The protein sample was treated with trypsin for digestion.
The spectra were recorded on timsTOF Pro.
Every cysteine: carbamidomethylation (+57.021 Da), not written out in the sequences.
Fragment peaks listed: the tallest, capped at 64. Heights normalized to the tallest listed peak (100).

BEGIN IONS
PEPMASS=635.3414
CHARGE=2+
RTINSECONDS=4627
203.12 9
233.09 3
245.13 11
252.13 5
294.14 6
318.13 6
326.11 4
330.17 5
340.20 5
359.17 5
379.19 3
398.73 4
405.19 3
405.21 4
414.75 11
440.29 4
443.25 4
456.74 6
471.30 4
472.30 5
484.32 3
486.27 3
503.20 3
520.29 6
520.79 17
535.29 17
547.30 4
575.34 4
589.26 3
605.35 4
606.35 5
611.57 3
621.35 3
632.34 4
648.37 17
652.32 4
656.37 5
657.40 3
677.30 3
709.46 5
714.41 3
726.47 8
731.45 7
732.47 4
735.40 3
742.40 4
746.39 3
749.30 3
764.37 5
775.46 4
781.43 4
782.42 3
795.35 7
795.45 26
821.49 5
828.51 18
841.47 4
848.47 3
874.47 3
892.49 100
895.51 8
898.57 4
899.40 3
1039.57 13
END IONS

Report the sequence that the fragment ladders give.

The precursor at m/z 635.3414, charge 2+, has a neutral mass of 1268.668 Da.

The y series is read from the C-terminus and starts from water plus a proton (19.018):
y2 294.14: +275.12 = perhaps F + Q, or K + M(+15.99) (order unknown)
y4 535.29: +241.15 = perhaps L/I + Q (order unknown)
y5 648.37: +113.08 = L/I
y6 795.45: +147.08 = F
y7 892.49: +97.04 = P
y8 1039.57: +147.08 = F
From the final y ion to the whole peptide (MH+): 230.11 = perhaps E + T, or M + V (order unknown)

Beginning at a proton (1.007), read the b ions from the N-terminus:
b 735.40: +734.39 = a stretch of undetermined residues
b 848.47: +113.07 = L/I
Final b -> MH+ less water: 403.19 = a stretch of undetermined residues

The complement of y 294.14 lies 128.07 from b 848.47: Q

What the steps support is (230.11 Da)FPFLLQ(275.12 Da); they leave the rest open. Each L may be isoleucine.

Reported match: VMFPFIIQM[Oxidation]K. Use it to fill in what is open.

230.11 = VM (calculated 230.109)
275.12 = M[Oxidation]K (calculated 275.130)
Its calculated mass is 1268.666 Da, and the precursor gives 1268.668.

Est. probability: 0.99
Fragment annotation:
294.14,y2
535.29,y4
648.37,y5
795.45,y6
892.49,y7
1039.57,y8
520.29,y8²⁺
735.40,b6
848.47,b7
731.45,y6-CH4SO
203.12,a2
245.13,internal FP
471.30,internal PFII
746.39,internal PFIIQM[Oxidation]